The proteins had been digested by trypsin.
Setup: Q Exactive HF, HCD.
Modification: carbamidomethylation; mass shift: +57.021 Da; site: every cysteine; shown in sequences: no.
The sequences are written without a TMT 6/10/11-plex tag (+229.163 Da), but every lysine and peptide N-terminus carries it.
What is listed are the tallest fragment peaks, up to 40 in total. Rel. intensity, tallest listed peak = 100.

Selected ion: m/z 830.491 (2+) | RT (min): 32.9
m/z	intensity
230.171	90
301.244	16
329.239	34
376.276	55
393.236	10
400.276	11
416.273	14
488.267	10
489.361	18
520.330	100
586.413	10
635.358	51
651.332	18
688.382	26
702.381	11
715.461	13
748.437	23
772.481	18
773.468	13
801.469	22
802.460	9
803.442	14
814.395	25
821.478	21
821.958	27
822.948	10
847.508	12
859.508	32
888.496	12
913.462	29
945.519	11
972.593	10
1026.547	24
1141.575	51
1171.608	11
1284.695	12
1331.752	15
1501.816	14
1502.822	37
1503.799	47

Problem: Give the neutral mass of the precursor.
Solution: Mass (neutral) 1658.967 Da, computed as (m/z − 1.00728) × 2.

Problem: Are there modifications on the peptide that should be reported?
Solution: No, there is none to report.

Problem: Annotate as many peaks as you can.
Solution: {"whole tag": 230.171, "y1": 376.276, "b1": 329.239, "y6": 859.508, "b5": 688.382, "b6": 801.469, "prec-H2O++": 821.478, "y5": 772.481, "y2": 489.361, "a1": 301.244, "y11": 1331.752, "b2": 416.273, "a6": 773.468, "y4": 715.461, "b11": 1284.695, "b7": 888.496, "b10": 1171.608, "b8": 945.519, "y7": 972.593}

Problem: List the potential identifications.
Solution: VSSGQISGPEIK
P(correct): 99%

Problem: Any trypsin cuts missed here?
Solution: The peptide contains none.

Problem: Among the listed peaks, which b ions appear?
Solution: b1, b2, b5, b6, b7, b8, b10 and b11.

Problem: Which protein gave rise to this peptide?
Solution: AHNAK nucleoprotein (Ahnak, A0ABK0LFP9), residues 5308 to 5319.